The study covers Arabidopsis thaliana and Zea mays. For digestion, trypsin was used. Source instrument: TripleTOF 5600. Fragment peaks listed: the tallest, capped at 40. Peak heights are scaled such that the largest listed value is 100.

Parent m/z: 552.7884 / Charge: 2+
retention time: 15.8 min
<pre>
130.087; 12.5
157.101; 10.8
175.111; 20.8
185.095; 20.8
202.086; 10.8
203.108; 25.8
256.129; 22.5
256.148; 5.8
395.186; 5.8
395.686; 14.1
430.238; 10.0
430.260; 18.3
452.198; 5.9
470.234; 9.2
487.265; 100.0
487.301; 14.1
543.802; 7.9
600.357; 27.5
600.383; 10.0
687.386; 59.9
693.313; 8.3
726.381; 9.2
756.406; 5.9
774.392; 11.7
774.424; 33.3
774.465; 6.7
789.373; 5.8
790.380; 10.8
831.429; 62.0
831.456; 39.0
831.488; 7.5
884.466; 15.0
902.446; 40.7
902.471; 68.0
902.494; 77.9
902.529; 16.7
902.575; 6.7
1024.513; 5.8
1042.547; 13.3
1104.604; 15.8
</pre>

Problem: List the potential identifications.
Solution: TTAGSSLGPSAR
Confidence: very high, 99%
Alternative assignments: none close

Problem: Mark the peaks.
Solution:
487.27 y5
902.47 y10
831.43 y9
687.39 y7
774.42 y8
600.36 y6
203.11 b2
256.13 b3-H2O
175.11 a2
185.10 b2-H2O
884.47 y10-H2O
430.24 y4
470.23 y5-NH3
543.80 precursor-H2O^2
756.41 y8-H2O

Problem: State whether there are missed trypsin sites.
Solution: None.

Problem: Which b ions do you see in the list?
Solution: b2.

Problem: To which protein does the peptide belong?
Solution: Transmembrane protein 97 (Zm00014a_027980, A0AAQ5KSK8, Zea mays), residues 151 to 162.

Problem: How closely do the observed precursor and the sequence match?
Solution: Expected m/z 552.7858; deviation +4.7 ppm.